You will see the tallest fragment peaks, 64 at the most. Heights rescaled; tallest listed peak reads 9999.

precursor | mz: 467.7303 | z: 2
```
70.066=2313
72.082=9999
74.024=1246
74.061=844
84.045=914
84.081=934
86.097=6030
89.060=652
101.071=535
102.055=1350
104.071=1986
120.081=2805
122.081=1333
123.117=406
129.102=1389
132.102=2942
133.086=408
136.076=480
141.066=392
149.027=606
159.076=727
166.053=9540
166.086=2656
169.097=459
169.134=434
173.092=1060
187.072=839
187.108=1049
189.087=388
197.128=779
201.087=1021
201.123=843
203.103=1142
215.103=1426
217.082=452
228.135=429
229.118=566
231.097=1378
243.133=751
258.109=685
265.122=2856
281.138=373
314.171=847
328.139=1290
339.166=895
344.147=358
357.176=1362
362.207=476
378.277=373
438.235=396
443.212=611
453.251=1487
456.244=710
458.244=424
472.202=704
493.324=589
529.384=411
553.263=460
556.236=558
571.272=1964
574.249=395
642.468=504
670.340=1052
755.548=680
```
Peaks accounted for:
72.082,V immonium
84.045,E-H2O immonium
101.071,Q immonium
102.055,E immonium
166.053,y1
187.108,a2
201.123,y2-CH4SO
215.103,b2
265.122,y2
314.171,b3
339.166,internal VEQ-H2O
344.147,internal DVE
357.176,internal VEQ
443.212,b4
456.244,internal VEQV
472.202,internal DVEQ
553.263,b5-H2O
571.272,b5
670.340,b6
Top candidate: VDVEQVVM[Oxidation] [confident, 99%]
PTMs: oxidation on M8; Formula: C39H67N9O15S; Precursor mass error: -1.8 ppm; Matched intensity: 45%; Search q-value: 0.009; Protein's organism: Homo sapiens; Measured neutral mass: 933.446 Da; Stretches of unproven order: V1-D2

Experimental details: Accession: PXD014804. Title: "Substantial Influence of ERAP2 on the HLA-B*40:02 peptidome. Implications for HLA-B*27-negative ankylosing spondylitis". The sample is from Homo sapiens. Sample conditions: strain: HMy2.C1R transfected with HLA-B*40:02; material: B lymphoblastoid cells; extract: HLA class I-bound peptides (W6/32 immunoaffinity, acid elution). No protease digestion was performed before the peptides were measured. Tandem mass spectra were obtained on Q Exactive by means of HCD fragmentation.